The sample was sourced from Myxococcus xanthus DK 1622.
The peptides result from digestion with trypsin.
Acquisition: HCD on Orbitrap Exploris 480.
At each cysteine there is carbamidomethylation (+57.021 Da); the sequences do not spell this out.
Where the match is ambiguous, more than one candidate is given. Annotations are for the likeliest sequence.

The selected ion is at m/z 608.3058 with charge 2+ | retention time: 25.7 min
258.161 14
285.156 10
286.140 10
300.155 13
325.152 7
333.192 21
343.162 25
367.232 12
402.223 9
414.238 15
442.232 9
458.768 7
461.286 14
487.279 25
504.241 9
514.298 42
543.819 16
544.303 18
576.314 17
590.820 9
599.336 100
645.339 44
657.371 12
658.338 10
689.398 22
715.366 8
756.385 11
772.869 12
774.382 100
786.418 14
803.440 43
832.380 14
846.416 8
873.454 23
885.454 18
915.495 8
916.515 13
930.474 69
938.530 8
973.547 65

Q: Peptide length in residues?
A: Peptide length = 11 residues.

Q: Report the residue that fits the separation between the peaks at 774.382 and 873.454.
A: The gap is 99.072, which matches valine (V), residue mass 99.068.

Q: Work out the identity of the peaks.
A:
286.140 b3+
325.152 b4-H2O+
343.162 b4+
414.238 a5+
442.232 b5+
514.298 y4+
645.339 y5+
774.382 y6+
873.454 y7+
930.474 y8+

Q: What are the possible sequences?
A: GDLGVEMPLER
Assignment confidence: 99%
Lower-ranked matches: n/a
Another precursor seems to contribute: ELGLNLDKWK/2 at m/z 608.34, with b3+ 300.155, y2+ 333.192, y3+ 461.286, y4+ 576.314, y5+ 689.398, y6+ 803.440, y8+ 973.547